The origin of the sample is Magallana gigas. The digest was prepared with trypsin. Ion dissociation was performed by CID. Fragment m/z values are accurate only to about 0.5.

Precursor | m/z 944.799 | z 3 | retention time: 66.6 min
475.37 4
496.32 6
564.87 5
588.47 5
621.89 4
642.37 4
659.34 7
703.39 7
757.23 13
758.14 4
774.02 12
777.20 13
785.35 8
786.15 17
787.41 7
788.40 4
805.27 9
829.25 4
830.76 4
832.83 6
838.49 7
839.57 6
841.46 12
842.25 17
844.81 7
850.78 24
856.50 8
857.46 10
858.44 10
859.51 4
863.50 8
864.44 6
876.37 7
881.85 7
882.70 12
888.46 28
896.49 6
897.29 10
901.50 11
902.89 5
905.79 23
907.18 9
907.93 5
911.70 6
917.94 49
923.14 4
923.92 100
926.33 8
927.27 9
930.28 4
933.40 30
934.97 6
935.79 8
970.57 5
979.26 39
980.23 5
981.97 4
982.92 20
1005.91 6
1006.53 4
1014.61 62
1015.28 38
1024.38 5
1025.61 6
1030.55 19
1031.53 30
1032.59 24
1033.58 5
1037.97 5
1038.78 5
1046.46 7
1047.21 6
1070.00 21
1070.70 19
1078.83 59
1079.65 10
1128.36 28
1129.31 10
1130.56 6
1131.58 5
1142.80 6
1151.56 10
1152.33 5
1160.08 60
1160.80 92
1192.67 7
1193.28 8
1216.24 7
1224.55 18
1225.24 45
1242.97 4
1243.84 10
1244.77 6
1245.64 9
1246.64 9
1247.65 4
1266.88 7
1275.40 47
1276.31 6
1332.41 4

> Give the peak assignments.
y4+	475.37
b5-H2O+	496.32
y5+	588.47
b6-H2O+	659.34
y12++	703.39
y19+++	774.02
y13++	777.20
b7+	805.27
y14++	841.46
y21+++	850.78
b8+	876.37
y22+++	888.46
y15++	905.79
y23+++	907.18
y16++	979.26
y17++	1014.61
y18++	1078.83
b10+	1151.56
y19++	1160.08
y20++ or y11-H2O+	1224.55
b21++	1243.84
y21++	1275.40

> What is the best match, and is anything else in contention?
LGLTEYQAM[+15.9949]QEM[+15.9949]YNGIKEIIQAEK - 0.99

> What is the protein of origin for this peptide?
Arginine kinase (A0A8W8JJL1), residues 349 to 372 (shared; other genes: 7).